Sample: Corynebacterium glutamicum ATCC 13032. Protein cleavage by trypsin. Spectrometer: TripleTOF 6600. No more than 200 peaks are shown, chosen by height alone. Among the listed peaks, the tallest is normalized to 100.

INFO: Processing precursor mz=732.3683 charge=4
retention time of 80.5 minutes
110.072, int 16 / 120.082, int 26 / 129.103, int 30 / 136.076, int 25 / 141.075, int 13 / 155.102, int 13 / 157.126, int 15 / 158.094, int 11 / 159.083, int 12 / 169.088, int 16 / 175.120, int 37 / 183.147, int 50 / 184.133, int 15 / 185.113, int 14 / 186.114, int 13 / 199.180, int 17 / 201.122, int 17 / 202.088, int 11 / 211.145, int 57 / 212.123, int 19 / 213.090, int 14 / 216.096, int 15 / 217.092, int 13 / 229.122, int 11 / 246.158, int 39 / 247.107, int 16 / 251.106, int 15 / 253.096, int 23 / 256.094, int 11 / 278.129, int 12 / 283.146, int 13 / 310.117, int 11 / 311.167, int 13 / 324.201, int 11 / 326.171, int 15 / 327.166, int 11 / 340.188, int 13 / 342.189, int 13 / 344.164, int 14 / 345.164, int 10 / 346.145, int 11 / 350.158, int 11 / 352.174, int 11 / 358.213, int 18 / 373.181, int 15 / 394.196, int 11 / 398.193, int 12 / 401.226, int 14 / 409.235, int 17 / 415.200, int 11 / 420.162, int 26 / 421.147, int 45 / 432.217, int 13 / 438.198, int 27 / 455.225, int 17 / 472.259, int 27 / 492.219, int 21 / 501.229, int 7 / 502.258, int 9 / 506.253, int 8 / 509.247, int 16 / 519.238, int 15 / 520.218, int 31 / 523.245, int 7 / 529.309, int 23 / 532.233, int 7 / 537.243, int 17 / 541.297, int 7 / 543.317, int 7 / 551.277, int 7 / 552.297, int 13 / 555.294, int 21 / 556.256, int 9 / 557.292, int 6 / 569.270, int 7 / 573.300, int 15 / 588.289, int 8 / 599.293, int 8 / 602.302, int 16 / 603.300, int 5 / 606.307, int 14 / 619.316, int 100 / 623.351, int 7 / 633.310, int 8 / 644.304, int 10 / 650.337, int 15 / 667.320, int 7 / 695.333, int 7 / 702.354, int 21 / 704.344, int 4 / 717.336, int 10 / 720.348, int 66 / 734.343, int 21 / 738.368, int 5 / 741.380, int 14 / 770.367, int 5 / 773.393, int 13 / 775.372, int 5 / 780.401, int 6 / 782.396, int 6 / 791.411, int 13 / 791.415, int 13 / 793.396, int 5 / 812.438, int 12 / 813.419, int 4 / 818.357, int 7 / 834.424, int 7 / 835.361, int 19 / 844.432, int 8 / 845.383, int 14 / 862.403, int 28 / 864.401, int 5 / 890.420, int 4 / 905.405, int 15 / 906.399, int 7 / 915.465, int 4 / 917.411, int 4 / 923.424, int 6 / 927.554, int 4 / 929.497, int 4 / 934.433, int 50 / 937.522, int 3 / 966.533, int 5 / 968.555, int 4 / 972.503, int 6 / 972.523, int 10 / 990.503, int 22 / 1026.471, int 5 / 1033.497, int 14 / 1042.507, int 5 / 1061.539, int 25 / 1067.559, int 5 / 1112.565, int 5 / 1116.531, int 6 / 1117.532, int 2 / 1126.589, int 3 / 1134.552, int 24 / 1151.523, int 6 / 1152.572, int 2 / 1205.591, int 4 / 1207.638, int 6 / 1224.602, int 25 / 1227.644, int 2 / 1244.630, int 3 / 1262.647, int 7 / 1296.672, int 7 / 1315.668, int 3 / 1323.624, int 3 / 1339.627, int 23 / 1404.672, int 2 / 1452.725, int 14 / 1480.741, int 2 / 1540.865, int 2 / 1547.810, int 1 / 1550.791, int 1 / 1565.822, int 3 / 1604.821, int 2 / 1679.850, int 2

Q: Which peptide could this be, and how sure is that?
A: {"QGHDVLGTDLDPILIDYAKQDFPEAR": "99%"}

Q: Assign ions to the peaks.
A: 110.072 = immonium H; 120.082 = immonium F; 136.076 = immonium Y; 158.094 = a2; 175.120 = y1; 246.158 = y2; 310.117 = int GHD; 326.171 = int LDP; 420.162 = b4-H2O; 421.147 = b4-NH3; 455.225 = y4-NH3; 472.259 = y4; 509.247 = a5; 519.238 = b5-H2O; 520.218 = b5-NH3; 537.243 = b5; 602.302 = y5-NH3; 603.300 = y5-NH3 iso1; 619.316 = y5; 633.310 = b6-NH3; 650.337 = b6; 717.336 = y6-NH3; 734.343 = y6; 845.383 = y7-NH3; 862.403 = y7; 905.405 = b9-H2O; 923.424 = b9; 972.503 = y8-H2O; 990.503 = y8; 1061.539 = y9; 1151.523 = b11; 1224.602 = y10; 1339.627 = y11; 1452.725 = y12; 1547.810 = y13-H2O; 1565.822 = y13
Probable second peptide in the scan: QYAPLFAAAGATVVDNSSAWR [z=3] - 573.300 = b5; 720.348 = y6; 791.411 = b7; 1134.552 = y10; 1205.591 = y11